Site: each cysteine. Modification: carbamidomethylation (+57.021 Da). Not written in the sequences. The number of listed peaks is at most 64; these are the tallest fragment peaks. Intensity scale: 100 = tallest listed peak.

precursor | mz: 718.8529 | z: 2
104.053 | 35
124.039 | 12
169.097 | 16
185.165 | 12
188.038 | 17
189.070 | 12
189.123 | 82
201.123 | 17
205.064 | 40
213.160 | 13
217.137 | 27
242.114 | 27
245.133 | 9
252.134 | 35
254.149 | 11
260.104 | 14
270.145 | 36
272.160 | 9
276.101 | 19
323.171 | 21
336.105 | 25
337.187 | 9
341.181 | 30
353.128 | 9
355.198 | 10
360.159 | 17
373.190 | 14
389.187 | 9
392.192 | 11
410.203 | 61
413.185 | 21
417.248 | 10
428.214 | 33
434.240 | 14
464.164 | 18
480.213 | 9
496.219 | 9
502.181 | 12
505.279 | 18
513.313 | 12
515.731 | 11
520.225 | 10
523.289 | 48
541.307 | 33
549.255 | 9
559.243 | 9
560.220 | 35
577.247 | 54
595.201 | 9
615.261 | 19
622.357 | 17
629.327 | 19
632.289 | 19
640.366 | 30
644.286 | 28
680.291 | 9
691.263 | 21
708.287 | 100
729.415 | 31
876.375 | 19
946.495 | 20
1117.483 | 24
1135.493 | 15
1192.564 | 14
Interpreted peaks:
417.248 → y3+
629.327 → y5+
946.495 → y8+
1192.564 → y10+
245.133 → b2+
360.159 → b3+
217.137 → a2+
104.053 → imm(M)
Leading candidate: MLDMGFIPDIER
Certainty: 0.90
PTMs: none; Calculated mass: 1435.6840 Da; Matched intensity: 11%; Species: Caulobacter vibrioides; Precursor neutral mass: 1435.691 Da; Order taken from the database: M1-L2, G5-I7, P8-D9, I10-R12

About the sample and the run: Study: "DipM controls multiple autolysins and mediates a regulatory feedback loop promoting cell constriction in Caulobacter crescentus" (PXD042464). Organism of origin: Caulobacter vibrioides. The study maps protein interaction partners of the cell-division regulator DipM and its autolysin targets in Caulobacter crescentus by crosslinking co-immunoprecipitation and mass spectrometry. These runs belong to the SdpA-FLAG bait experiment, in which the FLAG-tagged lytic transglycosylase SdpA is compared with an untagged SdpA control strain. Experimental condition: strain: NA1000 derivative; material: cells; extract: anti-FLAG co-immunoprecipitation after formaldehyde crosslinking. Digested with trypsin. The instrument in this experiment was Q Exactive Plus; ions were fragmented by HCD.